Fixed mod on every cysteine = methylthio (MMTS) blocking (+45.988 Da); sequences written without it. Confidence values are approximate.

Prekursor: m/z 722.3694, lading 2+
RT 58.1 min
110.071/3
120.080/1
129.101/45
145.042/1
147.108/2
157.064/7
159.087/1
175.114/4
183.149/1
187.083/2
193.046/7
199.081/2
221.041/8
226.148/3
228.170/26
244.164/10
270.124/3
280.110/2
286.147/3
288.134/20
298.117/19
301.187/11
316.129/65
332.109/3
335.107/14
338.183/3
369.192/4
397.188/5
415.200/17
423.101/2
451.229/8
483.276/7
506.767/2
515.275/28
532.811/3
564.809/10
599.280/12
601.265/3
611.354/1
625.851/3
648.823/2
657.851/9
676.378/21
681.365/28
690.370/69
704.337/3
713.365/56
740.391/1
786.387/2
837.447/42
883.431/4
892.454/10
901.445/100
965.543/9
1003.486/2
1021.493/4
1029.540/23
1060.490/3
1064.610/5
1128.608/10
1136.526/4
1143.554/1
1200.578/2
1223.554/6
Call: EWVKPENM[+15.9949]LGPK [firm]
Modifications: oxidation on M8 | Formula: C65H102N16O19S
Fragment ions: 129.101 -> y1-H2O | 228.170 -> int VK | 244.164 -> y2 | 288.134 -> a2 | 298.117 -> b2-H2O | 301.187 -> y3 | 316.129 -> b2 | 338.183 -> y6²⁺ | 397.188 -> b3-H2O | 415.200 -> b3 | 451.229 -> y8²⁺ | 483.276 -> y9-CH4SO²⁺ | 506.767 -> y9-NH3²⁺ | 515.275 -> y9²⁺ | 532.811 -> y10-CH4SO²⁺ | 564.809 -> y10²⁺ | 601.265 -> int PENM[+15.9949]L | 611.354 -> y6-CH4SO | 625.851 -> y11-CH4SO²⁺ | 657.851 -> y11²⁺ | 690.370 -> prec-CH4SO²⁺ | 713.365 -> prec-H2O²⁺ | 740.391 -> y7-CH4SO | 786.387 -> y7-H2O | 837.447 -> y8-CH4SO | 883.431 -> b7 | 901.445 -> y8 | 965.543 -> y9-CH4SO | 1029.540 -> y9 | 1064.610 -> y10-CH4SO | 1128.608 -> y10 | 1143.554 -> b9 | 1200.578 -> b10

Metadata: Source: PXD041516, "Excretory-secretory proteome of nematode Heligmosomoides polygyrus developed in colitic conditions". Organism(s): Heligmosomoides polygyrus bakeri. Experimental condition: material: excretory-secretory products; time: L4 stage (6 days post infection). Proteolytic enzyme: trypsin. The data come from LTQ Orbitrap Elite.